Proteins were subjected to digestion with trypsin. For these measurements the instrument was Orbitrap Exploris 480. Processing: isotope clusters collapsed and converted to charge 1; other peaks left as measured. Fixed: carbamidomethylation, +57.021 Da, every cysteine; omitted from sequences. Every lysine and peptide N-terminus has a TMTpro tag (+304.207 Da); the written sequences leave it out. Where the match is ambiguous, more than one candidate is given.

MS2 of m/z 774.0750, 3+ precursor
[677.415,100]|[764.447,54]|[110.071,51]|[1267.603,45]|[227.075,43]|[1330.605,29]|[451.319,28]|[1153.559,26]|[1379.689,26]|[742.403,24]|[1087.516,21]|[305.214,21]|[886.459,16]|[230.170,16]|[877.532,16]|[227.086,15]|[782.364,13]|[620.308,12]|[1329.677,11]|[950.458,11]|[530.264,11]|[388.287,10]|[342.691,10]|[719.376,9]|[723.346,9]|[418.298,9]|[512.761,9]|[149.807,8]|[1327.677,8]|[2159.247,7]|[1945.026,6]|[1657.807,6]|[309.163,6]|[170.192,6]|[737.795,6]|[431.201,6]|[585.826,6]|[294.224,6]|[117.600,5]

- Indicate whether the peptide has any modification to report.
  Yes, report oxidation on M4.

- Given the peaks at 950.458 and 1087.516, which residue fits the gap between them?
  A difference of 137.058 is observed; it matches histidine (H), residue mass 137.059.

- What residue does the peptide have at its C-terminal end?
  The residue is lysine (K).

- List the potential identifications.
  DNTM[Oxidation]PAHENLLSPEK 99%

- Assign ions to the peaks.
  677.415 is y3 | 764.447 is y4 | 110.071 is immonium H | 1330.605 is b9 | 451.319 is y1 | 1379.689 is b10-CH4SO | 1087.516 is b7 | 305.214 is whole tag | 886.459 is b6-CH4SO | 877.532 is y5 | 782.364 is b4 | 950.458 is b6

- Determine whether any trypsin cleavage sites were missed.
  Count: 0.

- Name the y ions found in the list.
  y1, y3, y4 and y5.

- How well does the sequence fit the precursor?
  Compared with the calculated m/z (774.0748), the error amounts to +0.2 ppm.

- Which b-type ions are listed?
  b4, b6, b7 and b9.